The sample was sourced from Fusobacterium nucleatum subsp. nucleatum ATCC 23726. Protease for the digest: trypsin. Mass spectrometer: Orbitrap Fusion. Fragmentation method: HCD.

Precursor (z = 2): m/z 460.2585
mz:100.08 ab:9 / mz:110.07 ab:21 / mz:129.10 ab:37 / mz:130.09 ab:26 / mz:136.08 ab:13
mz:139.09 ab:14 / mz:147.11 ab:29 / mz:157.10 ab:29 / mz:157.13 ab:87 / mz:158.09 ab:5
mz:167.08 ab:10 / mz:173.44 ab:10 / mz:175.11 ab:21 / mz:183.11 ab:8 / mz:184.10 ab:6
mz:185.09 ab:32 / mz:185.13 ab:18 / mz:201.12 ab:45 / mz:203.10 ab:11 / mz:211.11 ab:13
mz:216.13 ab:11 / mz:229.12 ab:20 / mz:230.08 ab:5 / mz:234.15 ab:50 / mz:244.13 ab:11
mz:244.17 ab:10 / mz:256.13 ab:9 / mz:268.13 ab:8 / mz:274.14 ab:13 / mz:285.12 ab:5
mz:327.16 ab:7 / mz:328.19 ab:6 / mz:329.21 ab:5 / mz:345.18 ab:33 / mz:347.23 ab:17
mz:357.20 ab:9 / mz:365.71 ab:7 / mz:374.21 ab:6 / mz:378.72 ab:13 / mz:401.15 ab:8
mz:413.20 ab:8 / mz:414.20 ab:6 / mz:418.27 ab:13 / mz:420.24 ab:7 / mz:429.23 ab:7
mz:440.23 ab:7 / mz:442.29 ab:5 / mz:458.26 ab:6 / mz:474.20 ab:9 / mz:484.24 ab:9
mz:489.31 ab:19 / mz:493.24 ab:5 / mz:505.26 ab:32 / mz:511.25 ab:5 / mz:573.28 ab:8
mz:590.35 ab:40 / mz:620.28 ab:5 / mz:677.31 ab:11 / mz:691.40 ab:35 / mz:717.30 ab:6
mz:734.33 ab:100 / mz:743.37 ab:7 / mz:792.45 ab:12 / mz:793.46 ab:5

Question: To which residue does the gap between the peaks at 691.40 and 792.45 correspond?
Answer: The gap is 101.05, which matches threonine (T), residue mass 101.05.

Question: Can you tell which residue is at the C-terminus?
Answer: Lysine, written K.

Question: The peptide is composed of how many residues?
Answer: It contains 9 residues.

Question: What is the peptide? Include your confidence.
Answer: {"[Delta:H(2)C(2)]-TTTTAAISK": 0.90}

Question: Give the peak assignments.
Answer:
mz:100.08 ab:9 [a1] / mz:110.07 ab:21 [none] / mz:129.10 ab:37 [y1-H2O] / mz:130.09 ab:26 [y1-NH3] / mz:136.08 ab:13 [none]
mz:139.09 ab:14 [none] / mz:147.11 ab:29 [y1] / mz:157.10 ab:29 [none] / mz:157.13 ab:87 [none] / mz:158.09 ab:5 [none]
mz:167.08 ab:10 [none] / mz:173.44 ab:10 [none] / mz:175.11 ab:21 [none] / mz:183.11 ab:8 [none] / mz:184.10 ab:6 [none]
mz:185.09 ab:32 [none] / mz:185.13 ab:18 [none] / mz:201.12 ab:45 [a2] / mz:203.10 ab:11 [none] / mz:211.11 ab:13 [b2-H2O]
mz:216.13 ab:11 [y2-H2O] / mz:229.12 ab:20 [b2] / mz:230.08 ab:5 [none] / mz:234.15 ab:50 [y2] / mz:244.13 ab:11 [int. TAA]
mz:244.17 ab:10 [none] / mz:256.13 ab:9 [int. TTA-H2O] / mz:268.13 ab:8 [none] / mz:274.14 ab:13 [int. TTA] / mz:285.12 ab:5 [none]
mz:327.16 ab:7 [none] / mz:328.19 ab:6 [none] / mz:329.21 ab:5 [none] / mz:345.18 ab:33 [int. TTAA] / mz:347.23 ab:17 [y3]
mz:357.20 ab:9 [none] / mz:365.71 ab:7 [none] / mz:374.21 ab:6 [none] / mz:378.72 ab:13 [none] / mz:401.15 ab:8 [none]
mz:413.20 ab:8 [b4-H2O] / mz:414.20 ab:6 [none] / mz:418.27 ab:13 [y4] / mz:420.24 ab:7 [none] / mz:429.23 ab:7 [none]
mz:440.23 ab:7 [none] / mz:442.29 ab:5 [none] / mz:458.26 ab:6 [none] / mz:474.20 ab:9 [none] / mz:484.24 ab:9 [b5-H2O]
mz:489.31 ab:19 [y5] / mz:493.24 ab:5 [none] / mz:505.26 ab:32 [none] / mz:511.25 ab:5 [none] / mz:573.28 ab:8 [none]
mz:590.35 ab:40 [y6] / mz:620.28 ab:5 [none] / mz:677.31 ab:11 [none] / mz:691.40 ab:35 [y7] / mz:717.30 ab:6 [none]
mz:734.33 ab:100 [none] / mz:743.37 ab:7 [none] / mz:792.45 ab:12 [y8] / mz:793.46 ab:5 [none]

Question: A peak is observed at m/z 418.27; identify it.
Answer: What appears at m/z 418.27 is y4, namely the last 4 residues (AISK), charge 1+.

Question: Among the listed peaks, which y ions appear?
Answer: y1, y2, y3, y4, y5, y6, y7 and y8.

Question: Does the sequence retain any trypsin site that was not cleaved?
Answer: Missed cleavages: none.

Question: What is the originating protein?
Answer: Elongation factor Tu (tuf, Q8R603), residues 26 to 34.